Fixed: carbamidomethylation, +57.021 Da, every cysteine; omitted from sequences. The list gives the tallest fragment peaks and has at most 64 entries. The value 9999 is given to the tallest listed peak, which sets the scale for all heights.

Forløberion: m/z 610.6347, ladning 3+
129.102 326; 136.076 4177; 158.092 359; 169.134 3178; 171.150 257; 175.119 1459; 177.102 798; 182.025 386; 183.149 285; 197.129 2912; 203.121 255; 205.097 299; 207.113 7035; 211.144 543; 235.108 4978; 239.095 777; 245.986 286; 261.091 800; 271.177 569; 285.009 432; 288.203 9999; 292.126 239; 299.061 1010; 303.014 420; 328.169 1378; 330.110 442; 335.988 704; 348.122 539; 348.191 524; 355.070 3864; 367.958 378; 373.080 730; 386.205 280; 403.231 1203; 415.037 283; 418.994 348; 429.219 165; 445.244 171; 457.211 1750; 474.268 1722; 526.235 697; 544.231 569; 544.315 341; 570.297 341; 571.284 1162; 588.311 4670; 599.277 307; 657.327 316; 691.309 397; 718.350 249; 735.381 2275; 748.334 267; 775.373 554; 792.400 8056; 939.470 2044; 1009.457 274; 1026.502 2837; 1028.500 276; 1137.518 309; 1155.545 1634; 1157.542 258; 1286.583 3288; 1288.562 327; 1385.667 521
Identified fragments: {"y1": 175.119, "y2": 288.203, "y3": 403.231, "y4": 474.268, "y5": 588.311, "y6": 735.381, "y7": 792.400, "y8": 939.470, "y9": 1026.502, "y10": 1155.545, "y11": 1286.583, "y12": 1385.667, "b2": 235.108, "b3": 348.191, "b4": 445.244, "b5": 544.315, "y1-NH3": 158.092, "y2-NH3": 271.177, "y3-NH3": 386.205, "y5-H2O": 570.297, "y5-NH3": 571.284, "y6-NH3": 718.350, "y7-NH3": 775.373, "a2": 207.113, "int(PV-CO)": 169.134, "int(FG-CO)": 177.102, "int(LP-CO)": 183.149, "int(PV)": 197.129, "int(FG)": 205.097, "int(LP)": 211.144, "int(ME)": 261.091, "int(PVM)": 328.169, "int(MES-H2O)": 330.110, "int(MES)": 348.122, "int(PVME)": 457.211, "int(PVMESF)": 691.309, "immonium Y": 136.076}
Shortlist:
  AYLPVMESFGFNADLR, 0.99
Mods: none
Precursor mass error: +0.3 ppm
Matched intensity: 84%
Cleavages seen: 14 of 15
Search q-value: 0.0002
Protein: Elongation factor 2 (BJF96_g2398, A0A2J8CTE7)
Residues: 771-786
Neutral mass: 1828.882 Da

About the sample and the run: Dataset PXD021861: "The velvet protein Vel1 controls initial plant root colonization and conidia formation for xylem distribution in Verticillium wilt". Taxon: Verticillium dahliae JR2. Experimental condition: strain: JR2; material: mycelium; medium: potato dextrose medium; time: 72 h growth; extract: GFP-Trap affinity pull-down. Protease used: trypsin. Analysis was carried out on Q Exactive HF. Fragment peaks have been charge-reduced to 1+ wherever their charge could be determined.